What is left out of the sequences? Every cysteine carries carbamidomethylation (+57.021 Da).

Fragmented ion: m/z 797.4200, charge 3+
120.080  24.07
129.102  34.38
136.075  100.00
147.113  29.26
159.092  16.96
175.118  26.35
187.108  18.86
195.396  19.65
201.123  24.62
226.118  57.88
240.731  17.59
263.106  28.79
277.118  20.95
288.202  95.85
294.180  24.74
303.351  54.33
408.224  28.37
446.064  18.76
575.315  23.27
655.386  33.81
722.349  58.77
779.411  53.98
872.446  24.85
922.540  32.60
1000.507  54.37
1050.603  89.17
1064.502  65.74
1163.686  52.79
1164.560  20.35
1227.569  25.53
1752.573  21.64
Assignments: 175.12 [y1 +R], 288.20 [y2 +L], 575.32 [y5 +ATD], 722.35 [y6 +M[+15.9949]], 1064.50 [y10], 1227.57 [y11 +Y], 655.39 [b7], 922.54 [b10 +PVA], 1050.60 [b11 +Q], 1163.69 [b12 +L], 872.45 [y8-CH4SO], 1000.51 [y10-CH4SO], 226.12 [b3-H2O], 187.11 [int(SV)], 136.08 [Y immonium]
Candidates: {"GSVAAIRPVAQLYGADVM[+15.9949]ATDLR": "90%"}
Modifications: oxidation on M18
Formula: C103H172N30O33S
Monoisotopic mass: 2389.2424 Da
Share of listed intensity explained: 63%
Backbone bonds with an ion: 9 of 22
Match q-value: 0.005
Measured neutral mass: 2389.238 Da

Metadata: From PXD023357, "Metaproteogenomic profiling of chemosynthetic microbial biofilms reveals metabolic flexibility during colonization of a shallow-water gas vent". Metaproteogenomic study of filamentous chemosynthetic microbial biofilms at a shallow-water CO2/H2S gas vent, comparing a young biofilm (grown 4 days on glass slides) with an established filament community on rocks. One sample of each stage was analysed by label-free metaproteomics, with metagenomes used for protein identification. Sample details: organism: microbial mat metagenome (Epsilon- and Gammaproteobacteria); material: filamentous microbial biofilm; setting: shallow-water marine gas vent, about 3 m depth; extract: total protein, Laemmli buffer and urea, in-gel trypsin digest; method: label-free nanoLC-MS/MS, C18, Q Exactive HF, data-dependent acquisition. The proteins were cleaved with trypsin.